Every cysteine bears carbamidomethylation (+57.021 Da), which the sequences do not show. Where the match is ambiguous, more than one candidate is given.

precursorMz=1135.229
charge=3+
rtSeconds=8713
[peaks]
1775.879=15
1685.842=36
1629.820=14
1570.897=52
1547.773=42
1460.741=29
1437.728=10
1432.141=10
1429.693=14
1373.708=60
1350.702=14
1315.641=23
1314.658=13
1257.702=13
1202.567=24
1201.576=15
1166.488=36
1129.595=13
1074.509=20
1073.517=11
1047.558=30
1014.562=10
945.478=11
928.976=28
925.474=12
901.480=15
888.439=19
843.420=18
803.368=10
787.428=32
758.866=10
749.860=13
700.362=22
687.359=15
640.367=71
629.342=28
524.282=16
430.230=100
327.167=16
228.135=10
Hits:
1. RLETEASTGQ(deam)QLNSLNLSSPFDLNFPLPGEK (prob. 0.45)
2. RLETEASTGQQ(deam)LNSLNLSSPFDLNFPLPGEK (prob. 0.25)
3. RLETEASTGQQLN(deam)SLNLSSPFDLNFPLPGEK (prob. 0.20)
Source protein: Mini-chromosome maintenance complex-binding protein (MCMBP, Q9BTE3)
Protein's organism: Homo sapiens
Measured neutral mass: 3402.665 Da
Fragment assignments under the best match: 430.230 y4; 640.367 y6; 787.428 y7; 901.480 y8; 1014.562 y9; 1129.595 y10; 1373.708 y12; 687.359 y12^2; 1460.741 y13; 1547.773 y14; 700.362 b6; 888.439 b8; 1074.509 b10; 1202.567 b11; 1315.641 b12; 1429.693 b13; 758.866 b14^2; 1629.820 b15; 928.976 b17^2; 749.860 b14-18^2; 228.135 int LN

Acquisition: The analysed material came from Homo sapiens. Sample details: run type: fraction series; material: cell lysate tryptic digest; method: 2D SCX-RP UHPLC-MS/MS, long gradients; fraction: SCX 50 mM salt step. Proteins were digested with trypsin. These are HCD spectra.